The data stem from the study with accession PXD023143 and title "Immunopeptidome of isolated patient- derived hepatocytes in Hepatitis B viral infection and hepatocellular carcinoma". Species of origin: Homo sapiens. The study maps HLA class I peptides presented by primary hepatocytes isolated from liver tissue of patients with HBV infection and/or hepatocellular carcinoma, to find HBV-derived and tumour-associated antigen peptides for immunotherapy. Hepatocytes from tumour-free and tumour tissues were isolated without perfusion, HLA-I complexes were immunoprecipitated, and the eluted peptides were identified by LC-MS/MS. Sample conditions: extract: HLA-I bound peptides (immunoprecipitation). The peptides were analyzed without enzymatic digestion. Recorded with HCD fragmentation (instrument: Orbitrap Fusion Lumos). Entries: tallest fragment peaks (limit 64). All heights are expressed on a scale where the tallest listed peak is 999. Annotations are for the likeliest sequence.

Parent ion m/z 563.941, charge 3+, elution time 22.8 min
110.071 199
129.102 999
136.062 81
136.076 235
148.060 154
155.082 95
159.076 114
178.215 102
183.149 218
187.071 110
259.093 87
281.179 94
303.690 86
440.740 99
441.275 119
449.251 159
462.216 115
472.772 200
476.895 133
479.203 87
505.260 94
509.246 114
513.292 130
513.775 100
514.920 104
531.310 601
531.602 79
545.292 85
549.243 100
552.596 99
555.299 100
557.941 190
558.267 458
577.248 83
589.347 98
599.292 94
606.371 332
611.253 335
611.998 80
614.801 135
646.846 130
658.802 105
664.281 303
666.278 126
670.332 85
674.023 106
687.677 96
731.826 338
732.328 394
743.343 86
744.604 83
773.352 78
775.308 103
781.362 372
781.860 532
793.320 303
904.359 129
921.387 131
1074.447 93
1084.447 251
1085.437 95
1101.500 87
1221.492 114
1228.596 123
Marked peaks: 148.060 -> y1, 462.216 -> y4, 577.248 -> y5, 664.281 -> y6, 793.320 -> y7, 921.387 -> y8, 1084.447 -> y9, 1221.492 -> y10, 611.253 -> y10^2, 731.826 -> y12^2, 781.362 -> y13^2, 606.371 -> b5, 303.690 -> b5^2, 449.251 -> b7^2, 513.775 -> b8^2, 1228.596 -> b10, 614.801 -> b10^2, 259.093 -> y2-H2O, 775.308 -> y7-H2O, 904.359 -> y8-NH3, 666.278 -> y11-H2O^2, 589.347 -> b5-NH3, 440.740 -> b7-NH3^2, 505.260 -> b8-NH3^2, 670.332 -> b11-NH3^2, 557.941 -> prec-H2O^3, 558.267 -> prec-NH3^3, 159.076 -> internal GE-CO, 187.071 -> internal GE, 110.071 -> imm(H), 136.076 -> imm(Y), 732.328 -> y12^2 13C, 781.860 -> y13^2 13C
Candidate sequences:
1) KVLQHYQESDKGEE: secure, 99%
Modifications: none | Theoretical neutral mass: 1688.8006 Da | Intensity explained: 58% | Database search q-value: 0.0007 | From protein: Mitochondrial carrier homolog 2 (MTCH2, Q9Y6C9) | Measured neutral mass: 1688.801 Da